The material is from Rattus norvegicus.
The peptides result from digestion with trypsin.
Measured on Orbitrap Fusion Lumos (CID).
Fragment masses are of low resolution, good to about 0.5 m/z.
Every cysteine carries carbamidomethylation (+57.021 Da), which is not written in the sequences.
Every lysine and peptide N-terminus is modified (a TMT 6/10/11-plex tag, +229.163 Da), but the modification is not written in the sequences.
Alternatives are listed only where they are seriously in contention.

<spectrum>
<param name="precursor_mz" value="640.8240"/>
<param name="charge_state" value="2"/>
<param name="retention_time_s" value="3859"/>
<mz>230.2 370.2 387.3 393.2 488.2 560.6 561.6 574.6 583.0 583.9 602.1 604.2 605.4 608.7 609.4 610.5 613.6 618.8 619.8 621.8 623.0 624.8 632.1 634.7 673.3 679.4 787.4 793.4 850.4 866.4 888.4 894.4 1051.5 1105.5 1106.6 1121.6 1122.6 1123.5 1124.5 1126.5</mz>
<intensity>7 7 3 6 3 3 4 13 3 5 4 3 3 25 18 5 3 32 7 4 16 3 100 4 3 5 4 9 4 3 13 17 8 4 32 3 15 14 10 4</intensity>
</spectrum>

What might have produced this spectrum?
YTNANTPDR
Confidence: confident, 99%

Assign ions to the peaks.
precursor-H2O^2 632.1, b8 1106.6, b6 894.4, y8 888.4, b5 793.4, y3-NH3 370.2, b1 393.2, b4 679.4, y7 787.4, y3 387.3, y4 488.2, y6 673.3, a6 866.4

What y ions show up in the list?
y3, y4, y6, y7 and y8.

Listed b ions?
b1, b4, b5, b6 and b8.